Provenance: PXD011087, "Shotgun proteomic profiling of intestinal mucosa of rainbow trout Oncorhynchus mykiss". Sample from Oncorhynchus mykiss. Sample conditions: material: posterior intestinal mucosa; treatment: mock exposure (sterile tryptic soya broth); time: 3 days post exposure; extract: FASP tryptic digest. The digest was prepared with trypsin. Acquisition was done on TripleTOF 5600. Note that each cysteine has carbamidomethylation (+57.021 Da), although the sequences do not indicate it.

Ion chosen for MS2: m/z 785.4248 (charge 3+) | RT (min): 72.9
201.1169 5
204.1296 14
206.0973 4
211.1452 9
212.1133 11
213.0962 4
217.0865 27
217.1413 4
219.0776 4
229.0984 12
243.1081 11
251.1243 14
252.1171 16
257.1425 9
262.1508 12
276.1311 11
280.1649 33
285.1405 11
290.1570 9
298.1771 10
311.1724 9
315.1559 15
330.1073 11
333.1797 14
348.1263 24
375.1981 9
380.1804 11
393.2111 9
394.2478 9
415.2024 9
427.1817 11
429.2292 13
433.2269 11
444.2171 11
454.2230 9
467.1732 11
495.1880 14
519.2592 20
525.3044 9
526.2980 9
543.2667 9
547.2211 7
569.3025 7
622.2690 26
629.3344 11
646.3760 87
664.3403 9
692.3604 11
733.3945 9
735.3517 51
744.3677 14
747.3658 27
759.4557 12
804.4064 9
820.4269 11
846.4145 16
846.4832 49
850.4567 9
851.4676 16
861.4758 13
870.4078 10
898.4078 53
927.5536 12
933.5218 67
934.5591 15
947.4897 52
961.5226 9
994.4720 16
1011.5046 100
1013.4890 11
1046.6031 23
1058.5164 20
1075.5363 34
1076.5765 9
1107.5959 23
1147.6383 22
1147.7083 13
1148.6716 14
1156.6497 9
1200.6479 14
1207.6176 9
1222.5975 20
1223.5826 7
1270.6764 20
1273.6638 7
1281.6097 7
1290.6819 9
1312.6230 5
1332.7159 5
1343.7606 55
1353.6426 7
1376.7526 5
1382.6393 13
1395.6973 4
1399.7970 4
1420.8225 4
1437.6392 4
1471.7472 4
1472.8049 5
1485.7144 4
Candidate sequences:
* HNGAQNLYIPVTISSIPVFQR, 99%
Precursor error: -0.7 ppm; Bonds covered: 10 of 20; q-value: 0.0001; Measured neutral mass: 2353.253 Da; Order taken from the database: H1-N6, P10-V11, P17-R21
Annotated peaks: 1011.5046: b9 | 646.3760: y5 | 933.5218: y8 | 1343.7606: y12 | 898.4078: b8 | 735.3517: b7 | 846.4832: y7 | 280.1649: internal PVT-H2O | 622.2690: b6 | 1046.6031: y9 | 1147.6383: y10 | 519.2592: internal QNLY | 994.4720: b9-NH3 | 759.4557: y6 | 243.1081: internal NGA | 629.3344: y5-NH3 | 433.2269: y3-NH3 | 298.1771: internal PVT | 1290.6819: b12-H2O | 1207.6176: b11